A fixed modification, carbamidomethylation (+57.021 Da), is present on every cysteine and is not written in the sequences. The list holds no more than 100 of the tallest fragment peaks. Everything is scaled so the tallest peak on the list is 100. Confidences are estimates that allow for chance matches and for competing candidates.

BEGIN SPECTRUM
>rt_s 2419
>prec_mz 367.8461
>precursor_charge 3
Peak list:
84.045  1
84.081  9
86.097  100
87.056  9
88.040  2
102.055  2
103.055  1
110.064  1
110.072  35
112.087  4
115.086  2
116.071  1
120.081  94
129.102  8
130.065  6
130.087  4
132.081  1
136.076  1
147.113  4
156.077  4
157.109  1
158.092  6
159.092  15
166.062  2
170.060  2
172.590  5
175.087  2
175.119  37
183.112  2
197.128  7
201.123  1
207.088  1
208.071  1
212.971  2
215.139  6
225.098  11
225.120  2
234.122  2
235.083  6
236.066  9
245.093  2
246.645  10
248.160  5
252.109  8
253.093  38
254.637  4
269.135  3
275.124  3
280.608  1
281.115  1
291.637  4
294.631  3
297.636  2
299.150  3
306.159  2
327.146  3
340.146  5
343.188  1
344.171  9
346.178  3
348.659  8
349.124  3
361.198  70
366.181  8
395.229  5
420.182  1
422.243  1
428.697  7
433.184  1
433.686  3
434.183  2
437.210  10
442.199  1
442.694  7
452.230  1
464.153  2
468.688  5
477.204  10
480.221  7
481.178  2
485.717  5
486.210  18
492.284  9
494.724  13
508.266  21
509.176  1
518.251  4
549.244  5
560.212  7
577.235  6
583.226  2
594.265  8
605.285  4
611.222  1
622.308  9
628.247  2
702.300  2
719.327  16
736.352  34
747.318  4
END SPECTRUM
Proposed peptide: LDHNNFWR (prob. 0.99)
Mods: none | Chemical formula: C50H68N16O13 | Calculated monoisotopic mass: 1100.5152 Da | Intensity explained: 73% | Protein match: Amine oxidase [flavin-containing] B (MAOB, P27338) | Measured neutral mass: 1100.516 Da | Order not shown by the fragments: none
Fragment ions: [(175.12, "y1+"), (361.20, "y2+"), (508.27, "y3+"), (254.64, "y3++"), (622.31, "y4+"), (736.35, "y5+"), (437.21, "y6++"), (494.72, "y7++"), (366.18, "b3+"), (480.22, "b4+"), (594.27, "b5+"), (297.64, "b5++"), (157.11, "y1-H2O+"), (158.09, "y1-NH3+"), (343.19, "y2-H2O+"), (344.17, "y2-NH3+"), (172.59, "y2-NH3++"), (605.29, "y4-NH3+"), (719.33, "y5-NH3+"), (428.70, "y6-NH3++"), (485.72, "y7-H2O++"), (486.21, "y7-NH3++"), (577.24, "b5-NH3+"), (201.12, "a2+"), (225.10, "internal DH-CO"), (252.11, "internal HN"), (253.09, "internal DH"), (481.18, "internal DHNN"), (86.10, "immonium L/I"), (87.06, "immonium N"), (88.04, "immonium D"), (110.07, "immonium H"), (112.09, "immonium R-NH3"), (120.08, "immonium F"), (159.09, "immonium W")]

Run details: The sample was taken from Homo sapiens. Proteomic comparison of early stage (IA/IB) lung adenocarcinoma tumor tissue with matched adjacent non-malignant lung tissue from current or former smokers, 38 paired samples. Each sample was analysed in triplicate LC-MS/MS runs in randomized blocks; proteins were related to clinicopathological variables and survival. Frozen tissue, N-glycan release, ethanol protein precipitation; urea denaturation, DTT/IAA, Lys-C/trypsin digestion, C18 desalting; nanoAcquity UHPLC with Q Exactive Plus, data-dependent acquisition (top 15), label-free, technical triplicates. Sample conditions: material: lung tissue; clinical group: adjacent non-malignant lung tissue; method: nanoLC-MS/MS, Q Exactive Plus, data-dependent, label-free. Fragmentation type: HCD.